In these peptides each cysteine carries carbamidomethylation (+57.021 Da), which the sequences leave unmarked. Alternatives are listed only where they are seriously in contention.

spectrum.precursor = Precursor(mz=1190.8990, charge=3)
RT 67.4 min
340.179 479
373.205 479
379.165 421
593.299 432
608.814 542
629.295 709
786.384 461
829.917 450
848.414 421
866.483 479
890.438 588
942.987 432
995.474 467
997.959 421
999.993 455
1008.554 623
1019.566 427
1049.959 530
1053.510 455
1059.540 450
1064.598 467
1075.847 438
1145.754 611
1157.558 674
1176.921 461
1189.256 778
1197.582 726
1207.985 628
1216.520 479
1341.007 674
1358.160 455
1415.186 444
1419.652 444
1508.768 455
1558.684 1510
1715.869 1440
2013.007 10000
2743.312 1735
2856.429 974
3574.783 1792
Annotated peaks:
- y5, 593.299
- y9, 995.474
- y16²⁺, 829.917
- y17, 1715.869
- y20, 2013.007
- b6, 629.295
- b11, 1216.520
- b14, 1558.684
- y8-H2O, 890.438
Top hit: SGQDQLDSQQEGWVPEAGPGPLELGSEVSTSVMR
Confidence: toss-up, 60%
Measured neutral mass: 3569.675 Da

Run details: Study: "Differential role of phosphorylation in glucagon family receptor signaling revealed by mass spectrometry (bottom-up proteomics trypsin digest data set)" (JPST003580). Sample origin: Homo sapiens. Sample conditions: strain: FreeStyle 293-F; material: cells; treatment: biotinylated GCGR antagonist; dose: 1 µM; time: 10 min. Cleaved with trypsin.